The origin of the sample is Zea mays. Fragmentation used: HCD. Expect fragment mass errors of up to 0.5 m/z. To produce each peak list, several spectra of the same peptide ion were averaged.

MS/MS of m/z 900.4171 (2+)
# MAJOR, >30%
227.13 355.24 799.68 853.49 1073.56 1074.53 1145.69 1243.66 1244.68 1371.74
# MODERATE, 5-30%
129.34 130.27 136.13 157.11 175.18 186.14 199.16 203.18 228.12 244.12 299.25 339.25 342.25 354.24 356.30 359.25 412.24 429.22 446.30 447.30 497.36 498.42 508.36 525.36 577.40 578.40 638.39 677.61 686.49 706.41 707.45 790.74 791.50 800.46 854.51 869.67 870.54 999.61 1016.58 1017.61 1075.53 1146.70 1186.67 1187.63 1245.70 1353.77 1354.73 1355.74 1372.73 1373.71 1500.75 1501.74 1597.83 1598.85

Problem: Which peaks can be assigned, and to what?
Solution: {"359.25": "y3", "446.30": "y4", "577.40": "y5", "706.41": "y6", "853.49": "y7", "1016.58": "y8", "1073.56": "y9", "1186.67": "y10", "1243.66": "y11", "1371.74": "y12", "686.49": "y12++", "1500.75": "y13", "1597.83": "y14", "799.68": "y14++", "203.18": "b2", "1354.73": "b12", "157.11": "y1-H2O", "342.25": "y3-NH3", "999.61": "y8-NH3", "1353.77": "y12-H2O", "677.61": "y12-H2O++", "186.14": "b2-NH3", "412.24": "b4-NH3", "175.18": "y1 or a2", "136.13": "immonium Y", "447.30": "y4 iso1", "578.40": "y5 iso1", "707.45": "y6 iso1", "854.51": "y7 iso1", "1017.61": "y8 iso1", "1074.53": "y9 iso1", "1187.63": "y10 iso1", "1244.68": "y11 iso1", "1355.74": "b12 iso1", "1372.73": "y12 iso1", "1598.85": "y14 iso1"}

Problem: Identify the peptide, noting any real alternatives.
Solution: TTPEQGLGYFEMSPSR [high, 99%]

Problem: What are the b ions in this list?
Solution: b2 and b12.

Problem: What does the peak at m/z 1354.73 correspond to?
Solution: At m/z 1354.73 the ion is b12, which denotes the first 12 residues (TTPEQGLGYFEM), charge 1+.